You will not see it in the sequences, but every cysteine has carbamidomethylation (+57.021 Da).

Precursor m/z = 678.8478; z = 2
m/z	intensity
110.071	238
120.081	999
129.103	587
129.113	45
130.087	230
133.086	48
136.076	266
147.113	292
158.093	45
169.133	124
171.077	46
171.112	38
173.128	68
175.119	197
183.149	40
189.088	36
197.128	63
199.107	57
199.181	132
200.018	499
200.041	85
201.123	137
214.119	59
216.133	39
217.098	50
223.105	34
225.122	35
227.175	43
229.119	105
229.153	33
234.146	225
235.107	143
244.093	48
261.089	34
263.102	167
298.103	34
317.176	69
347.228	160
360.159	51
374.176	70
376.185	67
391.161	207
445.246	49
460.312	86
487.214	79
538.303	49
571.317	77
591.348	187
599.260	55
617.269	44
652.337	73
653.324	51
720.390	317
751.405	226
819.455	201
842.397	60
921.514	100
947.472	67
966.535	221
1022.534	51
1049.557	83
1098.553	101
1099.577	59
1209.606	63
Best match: FDQFVEMLLSK, confident
Formula: C63H97N13O18S; Explained intensity: 60%; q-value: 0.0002; Source protein: Succinate-semialdehyde dehydrogenase, mitochondrial (412305, A0A7M7R8U8); Organism: Apis mellifera; Observed mass: 1355.681 Da
Ions assigned: F immonium = 120.081 | y1-H2O = 129.103 | y1-NH3 = 130.087 | y1 = 147.113 | int LS-CO = 173.128 | int LL-CO = 199.181 | int LS = 201.123 | y2-H2O = 216.133 | int LL = 227.175 | int VE = 229.119 | y2 = 234.146 | a2 = 235.107 | int DQ = 244.093 | int EM = 261.089 | b2 = 263.102 | y3 = 347.228 | int VEM = 360.159 | int EML = 374.176 | int FVE = 376.185 | b3 = 391.161 | int MLLS = 445.246 | y4 = 460.312 | y5 = 591.348 | y6 = 720.390 | y7 = 819.455 | y8 = 966.535 | y10 = 1209.606

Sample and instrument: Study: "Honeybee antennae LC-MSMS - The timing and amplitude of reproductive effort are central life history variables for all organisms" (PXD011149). Derived from Apis mellifera. The digest was prepared with trypsin. Which instrument? Q Exactive.